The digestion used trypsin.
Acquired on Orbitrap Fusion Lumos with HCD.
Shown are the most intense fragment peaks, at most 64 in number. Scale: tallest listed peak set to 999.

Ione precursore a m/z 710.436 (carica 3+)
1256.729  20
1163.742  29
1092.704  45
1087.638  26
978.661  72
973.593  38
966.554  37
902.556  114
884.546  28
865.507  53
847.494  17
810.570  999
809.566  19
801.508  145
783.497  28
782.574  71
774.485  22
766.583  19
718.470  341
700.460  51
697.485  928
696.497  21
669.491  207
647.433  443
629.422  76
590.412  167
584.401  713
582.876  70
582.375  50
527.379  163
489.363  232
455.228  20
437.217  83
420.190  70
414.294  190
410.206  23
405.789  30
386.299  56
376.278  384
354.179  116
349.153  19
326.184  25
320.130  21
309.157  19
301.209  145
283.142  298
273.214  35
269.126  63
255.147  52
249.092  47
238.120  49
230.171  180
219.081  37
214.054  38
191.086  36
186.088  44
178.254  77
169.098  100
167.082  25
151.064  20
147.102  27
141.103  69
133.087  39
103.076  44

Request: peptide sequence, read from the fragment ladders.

The 3+ precursor at m/z 710.436 corresponds to a neutral mass of 2128.286 Da.

y fragments, read from the C-terminus, starting with one water and one proton (19.018):
y1 376.278: +357.260 = K(+229.16)
y2 489.363: +113.085 = L/I
y3 590.412: +101.049 = T
y4 647.433: +57.021 = G
y5 718.470: +71.037 = A
y6 865.507: +147.037 = M(+15.99)
y7 966.554: +101.047 = T
From the end of the y ladder to the whole peptide (MH+): 1162.74 = residues not identified by this step

Series: b; read from: N-terminus; start: a proton (1.007):
b1 301.209: +300.202 = A with the terminal +229.16
b2 414.294: +113.085 = L/I
b3 527.379: +113.085 = L/I
b4 584.401: +57.022 = G
b5 697.485: +113.084 = L/I
b6 810.570: +113.085 = L/I
b8 978.661: +168.091 = a gap, perhaps A + P
b9 1092.704: +114.043 = N
b10 1163.742: +71.038 = A

So far the sequence reads [+229.1629]-ALLGLL[gap 168.091]NATM[+15.9949]AGTLK[+229.1629], with masses in place of the unread parts. Read L as L or I.

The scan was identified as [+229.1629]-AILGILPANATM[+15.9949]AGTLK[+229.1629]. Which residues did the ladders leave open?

168.091 Da is PA, whose residues add up to 168.090.
Calculated mass 2128.270 Da; observed 2128.286 Da.

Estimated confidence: firm
Fragment ions: 141.103 (PA-28 internal); 169.098 (PA internal); 186.088 (AN internal); 191.086 (M[+15.9949]A-28 internal); 219.081 (M[+15.9949]A internal); 230.171 (tag ion); 249.092 (TM[+15.9949] internal); 273.214 (a1); 283.142 (PAN internal); 301.209 (b1); 320.130 (ATM[+15.9949] internal); 354.179 (PANA internal); 376.278 (y1); 386.299 (a2); 414.294 (b2); 455.228 (PANAT internal); 489.363 (y2); 527.379 (b3); 584.401 (b4); 590.412 (y3); 629.422 (y4-18); 647.433 (y4); 669.491 (a5); 697.485 (b5); 700.460 (y5-18); 718.470 (y5); 782.574 (a6); 801.508 (y6-64); 810.570 (b6); 847.494 (y6-18); 865.507 (y6); 902.556 (y7-64); 966.554 (y7); 973.593 (y8-64); 978.661 (b8); 1087.638 (y9-64); 1092.704 (b9); 1163.742 (b10)